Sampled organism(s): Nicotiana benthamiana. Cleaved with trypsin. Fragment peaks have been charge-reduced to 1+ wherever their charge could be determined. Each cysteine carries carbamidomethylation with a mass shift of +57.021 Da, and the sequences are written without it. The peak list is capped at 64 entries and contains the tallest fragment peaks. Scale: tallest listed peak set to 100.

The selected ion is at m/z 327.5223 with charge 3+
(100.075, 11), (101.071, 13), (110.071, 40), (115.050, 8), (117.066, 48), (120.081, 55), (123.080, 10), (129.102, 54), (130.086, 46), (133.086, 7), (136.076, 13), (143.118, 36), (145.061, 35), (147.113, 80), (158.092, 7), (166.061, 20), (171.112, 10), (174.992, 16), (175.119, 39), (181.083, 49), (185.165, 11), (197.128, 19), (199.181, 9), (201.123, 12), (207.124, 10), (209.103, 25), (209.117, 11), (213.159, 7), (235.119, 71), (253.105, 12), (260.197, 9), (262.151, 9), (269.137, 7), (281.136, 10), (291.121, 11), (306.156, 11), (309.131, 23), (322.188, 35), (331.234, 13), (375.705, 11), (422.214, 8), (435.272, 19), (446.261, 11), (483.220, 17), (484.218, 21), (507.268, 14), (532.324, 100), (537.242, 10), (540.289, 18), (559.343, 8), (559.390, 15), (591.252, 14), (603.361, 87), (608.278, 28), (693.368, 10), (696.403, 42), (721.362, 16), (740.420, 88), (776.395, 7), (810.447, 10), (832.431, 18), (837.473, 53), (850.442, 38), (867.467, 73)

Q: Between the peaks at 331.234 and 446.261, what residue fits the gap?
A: They sit 115.027 apart, and that matches aspartate (D) (residue mass 115.027).

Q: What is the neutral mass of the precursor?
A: Take the m/z, subtract 1.00728, multiply what remains by 3, and you get 979.545 Da.

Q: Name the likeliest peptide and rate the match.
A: LGNHLDAIK (99%)

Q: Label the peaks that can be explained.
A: 147.11 (y(1)) | 260.20 (y(2)) | 331.23 (y(3)) | 446.26 (y(4)) | 559.34 (y(5)) | 696.40 (y(6)) | 810.45 (y(7)) | 867.47 (y(8)) | 171.11 (b(2)) | 422.21 (b(4)) | 721.36 (b(7)) | 129.10 (y(1)-H2O) | 130.09 (y(1)-NH3) | 850.44 (y(8)-NH3) | 143.12 (a(2)) | 693.37 (a(7)) | 309.13 (internal GNH) | 110.07 (immonium H)

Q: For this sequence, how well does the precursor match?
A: By calculation the m/z is 327.5223, which means an error of 0.0 ppm.

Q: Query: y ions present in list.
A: y1, y2, y3, y4, y5, y6, y7 and y8.

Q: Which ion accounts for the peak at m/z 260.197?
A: Identity of m/z 260.197: y(2) - the last 2 residues (IK), charge 1+.